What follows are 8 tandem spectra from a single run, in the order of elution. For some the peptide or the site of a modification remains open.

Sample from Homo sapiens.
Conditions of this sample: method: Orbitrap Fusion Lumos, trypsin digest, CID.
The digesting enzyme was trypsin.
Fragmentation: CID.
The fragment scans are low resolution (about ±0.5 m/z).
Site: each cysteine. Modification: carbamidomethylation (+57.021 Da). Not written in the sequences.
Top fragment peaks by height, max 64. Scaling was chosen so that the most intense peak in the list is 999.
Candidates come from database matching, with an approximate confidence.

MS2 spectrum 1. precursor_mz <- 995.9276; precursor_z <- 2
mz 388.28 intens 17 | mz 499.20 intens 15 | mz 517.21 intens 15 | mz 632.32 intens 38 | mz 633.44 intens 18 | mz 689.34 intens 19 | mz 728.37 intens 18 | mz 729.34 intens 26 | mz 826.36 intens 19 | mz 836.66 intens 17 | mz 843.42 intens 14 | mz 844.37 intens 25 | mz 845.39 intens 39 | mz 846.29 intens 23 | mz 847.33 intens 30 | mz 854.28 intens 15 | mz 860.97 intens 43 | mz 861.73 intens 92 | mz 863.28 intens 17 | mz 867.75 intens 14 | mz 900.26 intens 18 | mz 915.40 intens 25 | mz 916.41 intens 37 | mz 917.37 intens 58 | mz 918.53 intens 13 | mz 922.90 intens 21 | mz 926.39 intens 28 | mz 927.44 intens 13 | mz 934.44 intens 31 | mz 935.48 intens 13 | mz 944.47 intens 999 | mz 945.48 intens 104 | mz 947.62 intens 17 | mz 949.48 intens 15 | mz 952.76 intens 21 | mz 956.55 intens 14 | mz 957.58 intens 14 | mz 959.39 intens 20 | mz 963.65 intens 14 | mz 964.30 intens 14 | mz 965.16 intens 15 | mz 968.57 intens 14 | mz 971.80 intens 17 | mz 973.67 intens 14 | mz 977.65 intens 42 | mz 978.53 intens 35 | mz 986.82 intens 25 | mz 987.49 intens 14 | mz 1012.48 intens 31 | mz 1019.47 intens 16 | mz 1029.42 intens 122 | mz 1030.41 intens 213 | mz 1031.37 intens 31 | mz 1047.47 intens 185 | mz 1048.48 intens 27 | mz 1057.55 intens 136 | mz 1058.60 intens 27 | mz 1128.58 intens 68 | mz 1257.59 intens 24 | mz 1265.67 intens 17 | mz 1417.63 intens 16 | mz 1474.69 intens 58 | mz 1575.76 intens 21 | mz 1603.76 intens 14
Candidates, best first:
* WN[+0.9840]NTGCQ[+0.9840]ALPSQDEGPSK	moderate
* WNN[+0.9840]TGCQ[+0.9840]ALPSQDEGPSK	very weak
Same sequence; the site is what is uncertain.
Protein: Polymeric immunoglobulin receptor (PIGR, P01833)
Observed mass: 1989.841 Da
Fragment annotation, taking the likeliest candidate:
632.32: y6+
633.44: y6+ isotope
847.33: y8+
916.41: b8-H2O+
917.37: b8-NH3+
918.53: b8-NH3+ isotope
926.39: y9-H2O+
934.44: b8+
935.48: b8+ isotope
944.47: y9+
945.48: y9+ isotope
1029.42: b9-H2O+
1030.41: b9-NH3+
1031.37: b9-NH3+ isotope
1047.47: b9+
1048.48: b9+ isotope
1057.55: y10+
1058.60: y10+ isotope
1128.58: y11+
1257.59: y12+
1575.76: y15+

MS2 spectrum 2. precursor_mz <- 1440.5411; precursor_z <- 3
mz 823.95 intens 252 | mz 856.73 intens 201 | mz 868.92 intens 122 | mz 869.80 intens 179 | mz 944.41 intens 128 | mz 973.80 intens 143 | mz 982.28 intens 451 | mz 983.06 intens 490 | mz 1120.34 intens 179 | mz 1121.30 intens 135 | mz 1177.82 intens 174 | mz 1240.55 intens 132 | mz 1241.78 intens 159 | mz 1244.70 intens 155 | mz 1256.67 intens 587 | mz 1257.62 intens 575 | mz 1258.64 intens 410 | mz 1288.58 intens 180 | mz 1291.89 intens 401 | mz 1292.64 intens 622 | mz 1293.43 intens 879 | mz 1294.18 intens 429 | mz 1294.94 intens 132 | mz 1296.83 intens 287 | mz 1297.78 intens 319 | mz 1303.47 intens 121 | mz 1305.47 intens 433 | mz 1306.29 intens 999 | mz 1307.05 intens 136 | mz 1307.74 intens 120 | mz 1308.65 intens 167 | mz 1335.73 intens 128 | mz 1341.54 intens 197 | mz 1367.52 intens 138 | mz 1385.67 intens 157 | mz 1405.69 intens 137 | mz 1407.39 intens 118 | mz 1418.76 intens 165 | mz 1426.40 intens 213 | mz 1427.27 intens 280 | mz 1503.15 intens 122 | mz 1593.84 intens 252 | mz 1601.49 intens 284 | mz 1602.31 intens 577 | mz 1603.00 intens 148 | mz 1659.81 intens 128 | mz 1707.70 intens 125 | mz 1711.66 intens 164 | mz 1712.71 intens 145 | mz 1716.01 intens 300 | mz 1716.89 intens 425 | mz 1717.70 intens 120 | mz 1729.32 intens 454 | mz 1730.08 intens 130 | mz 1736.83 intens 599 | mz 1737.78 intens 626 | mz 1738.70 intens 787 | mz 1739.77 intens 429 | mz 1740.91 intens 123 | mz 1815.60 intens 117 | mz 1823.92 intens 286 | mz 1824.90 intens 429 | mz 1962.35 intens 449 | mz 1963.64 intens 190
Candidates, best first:
* NWVCDTDNDCGDGSDEKNCNSTETCQPSQ[+0.9840]FNCPNHR	very weak
* NWVCDTDNDCGDGSDEKNCNSTETCQ[+0.9840]PSQFNCPNHR	very weak
* NWVCDTDNDCGDGSDEKNCNSTETCQPSQFNCPN[+0.9840]HR	very weak
* NWVCDTDNDCGDGSDEKNCN[+0.9840]STETCQPSQFNCPNHR	very weak
Same sequence; the site is what is uncertain.
Observed mass: 4318.601 Da
Fragment annotation, taking the likeliest candidate:
823.95: y13++
944.41: y7+
1120.34: b9+
1121.30: b9+ isotope
1240.55: y20++ or y10-NH3+
1305.47: y21++
1307.74: y33+++
1367.52: y11-H2O+
1385.67: y11+
1711.66: b15+
1712.71: b15+ isotope
1963.64: y16+

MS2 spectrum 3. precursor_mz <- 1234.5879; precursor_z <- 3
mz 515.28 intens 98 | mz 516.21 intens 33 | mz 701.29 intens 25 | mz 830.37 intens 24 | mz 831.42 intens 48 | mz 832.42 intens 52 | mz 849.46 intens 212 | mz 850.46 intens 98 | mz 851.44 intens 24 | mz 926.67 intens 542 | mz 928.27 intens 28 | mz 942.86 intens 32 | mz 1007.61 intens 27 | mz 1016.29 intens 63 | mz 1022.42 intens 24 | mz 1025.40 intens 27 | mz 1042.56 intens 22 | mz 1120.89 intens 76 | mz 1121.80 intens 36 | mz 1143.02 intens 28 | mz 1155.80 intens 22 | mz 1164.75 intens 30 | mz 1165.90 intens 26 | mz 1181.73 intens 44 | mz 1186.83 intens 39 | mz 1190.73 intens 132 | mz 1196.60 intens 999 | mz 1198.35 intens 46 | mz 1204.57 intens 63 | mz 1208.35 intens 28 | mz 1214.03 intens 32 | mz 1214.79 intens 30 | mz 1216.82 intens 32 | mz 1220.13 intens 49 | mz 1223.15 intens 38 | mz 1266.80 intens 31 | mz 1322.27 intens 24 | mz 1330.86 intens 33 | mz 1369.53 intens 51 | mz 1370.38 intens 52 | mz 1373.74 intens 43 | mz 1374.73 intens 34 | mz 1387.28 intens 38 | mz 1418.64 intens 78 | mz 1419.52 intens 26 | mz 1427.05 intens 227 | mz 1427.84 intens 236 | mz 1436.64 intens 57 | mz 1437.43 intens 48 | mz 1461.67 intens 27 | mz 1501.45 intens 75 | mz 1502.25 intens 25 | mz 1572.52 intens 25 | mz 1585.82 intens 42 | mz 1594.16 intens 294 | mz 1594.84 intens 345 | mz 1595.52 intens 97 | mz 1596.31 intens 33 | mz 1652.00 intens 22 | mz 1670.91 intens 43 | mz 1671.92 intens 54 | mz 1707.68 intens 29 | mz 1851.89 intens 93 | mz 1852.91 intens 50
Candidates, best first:
* DRQDGEEVLQCMPVCGRPVTPIAQ[+0.9840]N[+0.9840]QTTLGSSR	weak
* DRQDGEEVLQ[+0.9840]CMPVCGRPVTPIAQN[+0.9840]QTTLGSSR	very weak
Same sequence; the site is what is uncertain.
Observed mass: 3700.742 Da
Fragment annotation, taking the likeliest candidate:
515.28: b4+
516.21: b4+ isotope
701.29: b6+
830.37: b7+
831.42: y8-H2O+
832.42: y8-NH3+
849.46: y8+
850.46: y8+ isotope
1016.29: b17++
1025.40: b9-NH3+
1042.56: b9+
1186.83: y22++
1190.73: y32-H2O+++ or y32-NH3+++
1196.60: y32+++
1266.80: y23++
1387.28: y25++
1427.05: b25++
1461.67: b12+
1501.45: y27++
1594.16: y29++
1652.00: y30++
1671.92: y16+

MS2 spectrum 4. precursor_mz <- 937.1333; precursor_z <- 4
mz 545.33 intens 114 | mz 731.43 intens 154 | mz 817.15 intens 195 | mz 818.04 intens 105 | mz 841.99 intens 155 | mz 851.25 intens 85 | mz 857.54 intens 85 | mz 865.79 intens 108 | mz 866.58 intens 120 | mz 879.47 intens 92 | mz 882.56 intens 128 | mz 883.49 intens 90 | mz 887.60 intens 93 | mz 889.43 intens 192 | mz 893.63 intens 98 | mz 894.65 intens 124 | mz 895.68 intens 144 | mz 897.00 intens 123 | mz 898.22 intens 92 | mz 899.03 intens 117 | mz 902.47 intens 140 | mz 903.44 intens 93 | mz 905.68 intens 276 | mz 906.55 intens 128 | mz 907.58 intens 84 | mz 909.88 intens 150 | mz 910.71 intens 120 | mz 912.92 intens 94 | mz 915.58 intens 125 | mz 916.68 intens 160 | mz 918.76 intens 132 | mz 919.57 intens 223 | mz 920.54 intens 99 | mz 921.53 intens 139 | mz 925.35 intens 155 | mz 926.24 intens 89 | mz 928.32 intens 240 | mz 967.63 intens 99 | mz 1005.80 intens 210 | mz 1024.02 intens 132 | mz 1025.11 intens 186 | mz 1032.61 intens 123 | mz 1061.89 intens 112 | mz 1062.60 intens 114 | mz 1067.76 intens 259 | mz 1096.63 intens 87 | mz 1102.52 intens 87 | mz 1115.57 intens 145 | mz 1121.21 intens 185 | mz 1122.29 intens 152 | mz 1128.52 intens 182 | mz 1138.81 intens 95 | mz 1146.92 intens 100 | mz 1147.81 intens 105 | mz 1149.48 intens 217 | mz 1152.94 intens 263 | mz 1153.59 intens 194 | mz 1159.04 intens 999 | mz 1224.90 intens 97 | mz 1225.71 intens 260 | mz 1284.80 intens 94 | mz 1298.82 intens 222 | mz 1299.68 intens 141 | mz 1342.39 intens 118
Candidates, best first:
* VDCRDSSDEIN[+0.9840]CTEICLHNEFSCGNGECIPR isolated at M+1	moderate
* VDCRDSSDEINCTEICLHN[+0.9840]EFSCGNGECIPR isolated at M+1	very weak
Protein: Low-density lipoprotein receptor-related protein 2 (LRP2, P98164)
Observed mass: 3744.504 Da (M+1 peak)
Fragment annotation, taking the likeliest candidate:
545.33: y4+
731.43: y6+
841.99: b14++
895.68: y15++
902.47: y8+
903.44: y8+ isotope
1062.60: y9+
1096.63: y18++
1146.92: y19++
1149.48: y10+
1224.90: b20++
1284.80: y21++
1298.82: b21++

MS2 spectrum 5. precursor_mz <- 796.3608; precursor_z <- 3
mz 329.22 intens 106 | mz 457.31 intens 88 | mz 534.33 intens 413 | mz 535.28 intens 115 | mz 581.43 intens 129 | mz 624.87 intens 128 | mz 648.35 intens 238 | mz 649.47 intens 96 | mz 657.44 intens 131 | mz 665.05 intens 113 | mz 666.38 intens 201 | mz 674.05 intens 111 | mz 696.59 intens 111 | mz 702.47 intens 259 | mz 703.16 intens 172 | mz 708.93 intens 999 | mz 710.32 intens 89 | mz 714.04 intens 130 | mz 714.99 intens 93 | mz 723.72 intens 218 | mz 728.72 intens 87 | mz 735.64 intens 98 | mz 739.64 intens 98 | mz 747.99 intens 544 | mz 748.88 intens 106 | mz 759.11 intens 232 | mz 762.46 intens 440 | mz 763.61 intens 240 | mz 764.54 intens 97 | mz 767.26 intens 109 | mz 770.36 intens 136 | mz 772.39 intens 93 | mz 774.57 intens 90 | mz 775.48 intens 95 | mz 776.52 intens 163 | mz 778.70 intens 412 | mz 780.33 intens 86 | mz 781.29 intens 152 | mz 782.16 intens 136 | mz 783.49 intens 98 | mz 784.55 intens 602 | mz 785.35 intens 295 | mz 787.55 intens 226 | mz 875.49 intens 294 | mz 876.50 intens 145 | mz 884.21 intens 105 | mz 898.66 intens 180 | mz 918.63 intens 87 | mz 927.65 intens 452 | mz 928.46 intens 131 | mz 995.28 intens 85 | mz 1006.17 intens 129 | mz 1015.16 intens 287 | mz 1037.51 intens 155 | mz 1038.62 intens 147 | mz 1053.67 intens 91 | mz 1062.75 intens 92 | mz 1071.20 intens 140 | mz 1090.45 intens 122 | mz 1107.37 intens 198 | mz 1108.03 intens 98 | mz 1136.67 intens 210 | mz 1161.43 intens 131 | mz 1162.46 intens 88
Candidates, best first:
* MDPPCTN[+0.9840]TTAASTYLNNPYVR	strong
Mods: deamidation on N7
Calculated mass: 2386.0569 Da
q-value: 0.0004
Protein: Lysosomal protective protein (CTSA, P10619)
Observed mass: 2386.061 Da
Residues the ladder does not order: M1-D2, P3-T8, T9-A10, P18-R21
Fragment annotation:
534.33: y4+
535.28: y4+ isotope
581.43: b11++
624.87: b12++
648.35: y5+
735.64: y13++
747.99: b14-H2O++
762.46: y6+
763.61: y6+ isotope
875.49: y7+
876.50: y7+ isotope
927.65: b17++
1038.62: y8+
1071.20: y19++
1090.45: b10+
1161.43: b11+
1162.46: b11+ isotope

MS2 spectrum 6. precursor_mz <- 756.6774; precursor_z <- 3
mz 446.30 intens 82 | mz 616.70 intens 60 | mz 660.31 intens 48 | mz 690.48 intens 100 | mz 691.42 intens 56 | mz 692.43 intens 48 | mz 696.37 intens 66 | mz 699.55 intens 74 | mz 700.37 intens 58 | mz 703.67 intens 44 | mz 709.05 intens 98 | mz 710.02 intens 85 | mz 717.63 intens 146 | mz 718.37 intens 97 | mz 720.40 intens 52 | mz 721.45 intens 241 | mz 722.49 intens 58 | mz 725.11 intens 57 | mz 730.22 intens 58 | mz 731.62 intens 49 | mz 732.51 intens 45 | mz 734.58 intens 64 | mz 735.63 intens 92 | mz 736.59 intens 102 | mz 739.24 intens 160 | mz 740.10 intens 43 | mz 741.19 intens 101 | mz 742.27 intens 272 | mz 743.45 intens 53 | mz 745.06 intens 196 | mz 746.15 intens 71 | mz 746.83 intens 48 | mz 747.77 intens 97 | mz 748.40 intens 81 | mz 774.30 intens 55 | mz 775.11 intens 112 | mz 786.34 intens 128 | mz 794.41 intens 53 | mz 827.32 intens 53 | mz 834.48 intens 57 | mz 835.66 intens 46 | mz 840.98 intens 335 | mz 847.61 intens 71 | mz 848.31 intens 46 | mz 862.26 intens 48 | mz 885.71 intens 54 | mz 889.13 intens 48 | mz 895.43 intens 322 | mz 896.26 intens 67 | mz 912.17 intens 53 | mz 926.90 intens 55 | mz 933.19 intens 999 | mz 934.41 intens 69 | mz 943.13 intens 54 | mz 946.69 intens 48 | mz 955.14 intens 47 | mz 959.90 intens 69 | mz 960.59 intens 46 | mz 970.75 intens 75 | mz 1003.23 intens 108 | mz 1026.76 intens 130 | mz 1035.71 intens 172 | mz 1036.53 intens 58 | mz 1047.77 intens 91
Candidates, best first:
* [+43.0058]-SGSAHEYSSSPDDAIFQSLAR	moderate
Observed mass: 2267.010 Da
Fragment annotation:
446.30: y4+
709.05: b14-H2O++
717.63: b14++
721.45: y6+
722.49: y6+ isotope
747.77: y14++
834.48: y7+
862.26: b8+
1047.77: b20++

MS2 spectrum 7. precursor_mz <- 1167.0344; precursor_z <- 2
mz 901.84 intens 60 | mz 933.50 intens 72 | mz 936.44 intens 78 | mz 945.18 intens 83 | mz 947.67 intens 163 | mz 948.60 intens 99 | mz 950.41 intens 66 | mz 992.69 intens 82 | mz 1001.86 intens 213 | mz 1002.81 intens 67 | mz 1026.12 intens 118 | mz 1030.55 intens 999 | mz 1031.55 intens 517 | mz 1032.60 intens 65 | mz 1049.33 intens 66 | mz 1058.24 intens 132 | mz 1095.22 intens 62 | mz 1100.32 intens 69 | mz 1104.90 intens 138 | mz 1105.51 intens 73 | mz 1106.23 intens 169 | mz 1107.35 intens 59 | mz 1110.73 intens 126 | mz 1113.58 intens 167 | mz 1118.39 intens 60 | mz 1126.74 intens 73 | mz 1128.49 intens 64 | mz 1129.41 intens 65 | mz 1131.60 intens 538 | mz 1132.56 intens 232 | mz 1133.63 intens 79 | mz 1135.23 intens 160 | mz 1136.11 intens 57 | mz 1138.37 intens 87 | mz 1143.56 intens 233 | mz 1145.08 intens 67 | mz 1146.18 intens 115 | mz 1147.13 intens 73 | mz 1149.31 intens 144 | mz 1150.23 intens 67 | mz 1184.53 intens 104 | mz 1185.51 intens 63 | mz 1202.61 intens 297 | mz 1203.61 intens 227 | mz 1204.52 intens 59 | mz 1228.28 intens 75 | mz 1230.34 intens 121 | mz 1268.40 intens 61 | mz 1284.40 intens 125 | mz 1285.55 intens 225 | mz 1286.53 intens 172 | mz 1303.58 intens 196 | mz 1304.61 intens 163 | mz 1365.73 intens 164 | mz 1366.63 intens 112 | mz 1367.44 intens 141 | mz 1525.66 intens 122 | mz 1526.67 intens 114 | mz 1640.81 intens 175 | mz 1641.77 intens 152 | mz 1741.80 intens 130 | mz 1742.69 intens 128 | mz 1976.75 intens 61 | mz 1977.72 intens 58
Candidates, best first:
* FALLM[+15.9949]TN[+0.9840]CYATPSSN[+0.9840]ATDPLK	moderate
Observed mass: 2332.054 Da
Fragment annotation:
933.50: y9+
945.18: y17++
950.41: b8-H2O+
1030.55: y10+
1031.55: y10+ isotope
1058.24: y19++
1113.58: b9-H2O+ or y11-H2O+
1131.60: y11+
1132.56: y11+ isotope
1184.53: b10-H2O+
1202.61: y12+ or b10+
1285.55: b11-H2O+
1286.53: b11-H2O+ isotope
1303.58: b11+
1304.61: b11+ isotope
1365.73: y13+
1366.63: y13+ isotope
1525.66: y14+
1526.67: y14+ isotope
1640.81: y15+
1641.77: y15+ isotope
1741.80: y16+
1742.69: y16+ isotope
1976.75: b18+
1977.72: b18+ isotope

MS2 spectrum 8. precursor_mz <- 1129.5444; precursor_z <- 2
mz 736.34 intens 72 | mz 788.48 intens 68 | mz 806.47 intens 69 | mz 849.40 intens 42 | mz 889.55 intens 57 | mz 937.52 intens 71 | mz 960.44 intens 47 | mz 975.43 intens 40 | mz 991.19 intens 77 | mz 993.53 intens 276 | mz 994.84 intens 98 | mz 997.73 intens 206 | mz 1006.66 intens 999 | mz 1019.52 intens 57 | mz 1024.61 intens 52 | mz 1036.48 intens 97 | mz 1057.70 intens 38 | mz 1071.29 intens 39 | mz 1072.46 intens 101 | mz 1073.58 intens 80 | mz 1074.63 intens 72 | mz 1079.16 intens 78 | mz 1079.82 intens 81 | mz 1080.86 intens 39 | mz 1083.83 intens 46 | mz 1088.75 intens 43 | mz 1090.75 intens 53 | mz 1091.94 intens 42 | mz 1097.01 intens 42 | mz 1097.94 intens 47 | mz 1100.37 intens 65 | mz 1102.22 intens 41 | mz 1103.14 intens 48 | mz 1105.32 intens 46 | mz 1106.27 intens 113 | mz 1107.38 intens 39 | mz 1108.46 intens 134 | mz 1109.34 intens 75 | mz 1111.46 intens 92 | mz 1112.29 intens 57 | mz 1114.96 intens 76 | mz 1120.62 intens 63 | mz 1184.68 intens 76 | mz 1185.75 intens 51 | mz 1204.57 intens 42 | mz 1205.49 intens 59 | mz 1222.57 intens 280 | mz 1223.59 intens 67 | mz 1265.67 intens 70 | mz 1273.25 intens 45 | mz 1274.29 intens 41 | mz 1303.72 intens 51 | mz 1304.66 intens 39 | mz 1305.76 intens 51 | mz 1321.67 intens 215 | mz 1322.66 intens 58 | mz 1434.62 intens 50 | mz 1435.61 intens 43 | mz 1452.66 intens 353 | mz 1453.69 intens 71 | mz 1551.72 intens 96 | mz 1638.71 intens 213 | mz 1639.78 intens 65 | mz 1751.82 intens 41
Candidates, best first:
* VFPYISVMVNN[+0.9840]GSLSYDHSK	very strong
Mods: deamidation on N11
Calculated mass: 2257.0725 Da
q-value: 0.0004
Protein: Vesicular integral-membrane protein VIP36 (LMAN2, Q12907)
Observed mass: 2257.074 Da
Residues the ladder does not order: V1-F2, P3-Y4, S15-K20
Fragment annotation:
736.34: y6+
788.48: b7-H2O+
806.47: b7+
849.40: y7+
937.52: b8+
975.43: y9-H2O+
993.53: y9+
997.73: y18-H2O++
1006.66: y18++
1036.48: b9+
1108.46: y10+
1109.34: y10+ isotope
1120.62: precursor-H2O++
1204.57: y11-H2O+
1205.49: y11-NH3+
1222.57: y11+
1223.59: y11+ isotope
1265.67: b11+
1321.67: y12+
1322.66: b12+
1434.62: y13-H2O+
1452.66: y13+
1453.69: y13+ isotope
1551.72: y14+
1638.71: y15+
1639.78: y15+ isotope
1751.82: y16+